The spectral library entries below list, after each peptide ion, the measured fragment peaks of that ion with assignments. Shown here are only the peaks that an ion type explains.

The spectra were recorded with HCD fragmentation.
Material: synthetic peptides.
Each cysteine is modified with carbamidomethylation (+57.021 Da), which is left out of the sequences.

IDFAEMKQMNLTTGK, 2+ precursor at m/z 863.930
[120.0801, 15] imm. F
[129.1024, 21] y1-H2O
[147.1122, 10] y1
[201.1229, 4] a2
[204.1346, 26] y2
[229.1174, 14] b2
[305.1821, 41] y3
[334.1384, 7] internal DFA
[348.1543, 5] internal FAE
[376.1898, 18] b3
[406.2307, 27] y4
[447.2229, 12] b4
[463.1807, 13] internal DFAE
[519.3124, 12] y5
[558.2581, 5] b5-H2O
[576.2717, 17] b5
[633.3547, 12] y6
[640.8148, 8] y11^2
[667.3279, 9] y12-H2O^2
[676.3425, 16] y12^2
[707.3141, 11] b6
[740.8748, 7] y13-H2O^2
[741.3616, 9] y13-NH3^2
[749.8743, 100] y13^2
[753.3638, 5] b13-H2O^2
[764.3910, 19] y7
[807.3864, 25] y14^2
[835.4174, 4] b7
[854.9242, 39] parent-H2O^2
[855.4179, 45] parent-NH3^2
[875.4181, 6] y8-NH3
[892.4543, 36] y8
[963.4694, 5] b8
[1020.5576, 35] y9
[1094.4968, 9] b9
[1151.5933, 32] y10
[1208.5226, 6] b10
[1280.6411, 26] y11
[1321.6434, 10] b11
[1351.6633, 7] y12
[1422.6958, 6] b12
Confidence in the match: 99%